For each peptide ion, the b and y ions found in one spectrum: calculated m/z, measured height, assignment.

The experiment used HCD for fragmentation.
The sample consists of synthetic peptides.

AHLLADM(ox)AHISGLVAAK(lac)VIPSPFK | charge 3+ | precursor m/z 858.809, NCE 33
147.113 4 y1
209.103 100 b2
294.181 3 y2
322.187 55 b3
391.234 34 y3
435.271 8 b4
478.266 9 y4
488.737 22 b9++
494.297 1 y8++
506.309 5 b5
545.279 6 b10++
575.319 79 y5
588.795 3 b11++
617.306 14 b12++
621.336 4 b6
673.848 15 b13++
688.403 22 y6
723.382 9 b14++
758.901 8 b15++
768.371 13 b7
787.471 12 y7
794.419 8 b16++
839.408 7 b8
868.509 5 y16++
894.477 5 b17++
944.011 2 b18++
976.467 4 b9
987.587 10 y8
1058.625 17 y9
1070.577 4 y20++
1089.551 2 b10
1127.119 6 y21++
1129.662 24 y10
1183.661 9 y22++
1228.730 12 y11
1341.814 4 y12
1346.688 3 b13
1398.836 9 y13
1485.868 24 y14
1516.794 3 b15
1587.831 3 b16
1598.952 7 y15

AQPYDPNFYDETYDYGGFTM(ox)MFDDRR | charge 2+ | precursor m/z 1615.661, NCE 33
175.119 61 y1
200.103 22 b2
331.220 100 y2
446.247 37 y3

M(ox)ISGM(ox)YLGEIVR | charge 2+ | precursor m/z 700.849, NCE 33
175.119 32 y1
261.127 41 b2
274.187 11 y2
348.159 28 b3
387.271 19 y3
405.180 4 b4
425.245 2 y7++
498.763 2 y8++
516.314 9 y4
552.216 5 b5
573.336 82 y5
627.332 9 y11++
686.420 53 y6
715.279 2 b6
849.483 66 y7
996.518 10 y8
1053.540 36 y9
1140.572 100 y10
1253.656 6 y11

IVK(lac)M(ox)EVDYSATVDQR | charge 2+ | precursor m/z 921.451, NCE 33
175.119 100 y1
213.160 9 b2
303.178 35 y2
413.276 36 b3
689.354 10 b5
689.358 10 y6
776.390 16 y7
939.453 19 y8
1054.480 17 y9

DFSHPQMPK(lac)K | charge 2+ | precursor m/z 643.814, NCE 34
147.113 41 y1
263.103 11 b2
347.229 23 y2
400.720 8 y6++
444.282 97 y3
469.250 11 y7++
487.194 28 b4
512.766 6 y8++
575.322 22 y4
586.300 5 y9++
703.381 4 y5
712.305 21 b6
800.433 100 y6
843.345 28 b7
940.398 3 b8
1024.524 5 y8
1140.514 7 b9

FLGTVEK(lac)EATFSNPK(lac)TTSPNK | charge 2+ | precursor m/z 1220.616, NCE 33
147.113 11 y1
261.156 29 y2
261.160 29 b2
318.181 11 b3
358.208 56 y3
419.229 17 b4
445.241 39 y4
546.288 29 y5
647.336 53 y6
647.340 53 b6
648.330 14 b11++
847.452 13 y7
847.456 13 b7
944.505 100 y8
1058.548 19 y9
1145.580 53 y10
1292.648 34 y11
1393.696 29 y12
1464.733 41 y13
1593.776 28 y14
1593.780 28 b14

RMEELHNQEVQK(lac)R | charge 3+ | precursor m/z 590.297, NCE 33
175.119 16 y1
209.099 1 b3++
252.150 1 y3++
288.149 1 b2
301.685 1 y4++
330.163 1 b5++
375.235 10 y2
398.692 48 b6++
417.191 8 b3
430.235 1 y6++
455.714 45 b7++
487.257 2 y7++
503.294 30 y3
519.743 24 b8++
546.234 59 b4
555.786 17 y8++
584.264 24 b9++
602.362 48 y4
612.328 8 y9++
633.798 7 b10++
659.318 100 b5
676.849 1 y10++
697.828 5 b11++
731.405 51 y5
741.371 4 y11++
796.377 30 b6
797.886 1 b12++
806.891 3 y12++
859.463 44 y6
910.420 7 b7
973.506 68 y7
1038.479 1 b8
1110.565 4 y8
1167.521 1 b9
1266.590 1 b10
1394.648 1 b11
1481.734 1 y11

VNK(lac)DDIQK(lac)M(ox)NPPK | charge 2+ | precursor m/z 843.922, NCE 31
147.113 21 y1
214.119 12 b2
244.166 29 y2
341.218 100 y3
414.235 35 b3
455.261 26 y4
529.262 3 b4
543.277 1 b8++
602.297 19 y5
737.366 20 y11++
757.373 10 b6
794.388 8 y12++
802.413 47 y6
930.471 41 y7
1043.555 2 y8
1158.582 20 y9
1232.583 3 b9
1273.609 12 y10
1473.725 5 y11

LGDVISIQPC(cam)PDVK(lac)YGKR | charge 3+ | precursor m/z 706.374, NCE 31
171.113 31 b2
175.119 54 y1
286.140 100 b3
303.214 1 y2
360.235 8 y3
385.208 43 b4
498.292 7 b5
517.785 26 y8++
523.299 12 y4
585.324 5 b6
646.327 1 y10++
723.415 13 y5
822.483 11 y6
937.510 1 y7
1034.563 58 y8
1180.603 3 b11
1194.594 2 y9
1291.646 1 y10
1295.630 1 b12
1532.789 1 y12

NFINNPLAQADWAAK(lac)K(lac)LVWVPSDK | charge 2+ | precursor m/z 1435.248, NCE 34
147.113 3 y1
262.119 13 b2
262.140 11 y2
349.172 10 y3
375.203 13 b3
446.225 100 y4
489.246 3 b4
545.293 18 y5
603.289 4 b5
731.372 11 y6
830.441 8 y7
884.462 2 b8
943.525 5 y8
1012.521 2 b9
1143.641 3 y9
1343.757 2 y10
1414.794 3 y11
1485.831 1 y12
1526.739 1 b14
1671.911 1 y13

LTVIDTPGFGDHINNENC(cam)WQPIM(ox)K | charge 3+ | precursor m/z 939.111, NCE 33
147.113 5 y1
215.139 37 b2
294.148 45 y2
314.207 18 b3
407.232 5 y3
427.292 3 b4
504.285 100 y4
542.318 4 b5
546.752 1 y8++
632.344 4 y5
643.366 2 b6
818.423 4 y6
936.412 1 y15++
1038.457 2 y17++
1221.539 1 y9
1301.097 2 y22++

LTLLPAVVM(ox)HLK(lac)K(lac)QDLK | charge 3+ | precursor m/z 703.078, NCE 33
147.113 41 y1
215.139 63 b2
260.197 37 y2
328.223 29 b3
375.224 10 y3
703.398 38 y5
749.919 15 y11++
802.976 28 b13++
833.963 100 y13++
903.515 20 y6
1153.658 13 y8
1300.693 10 y9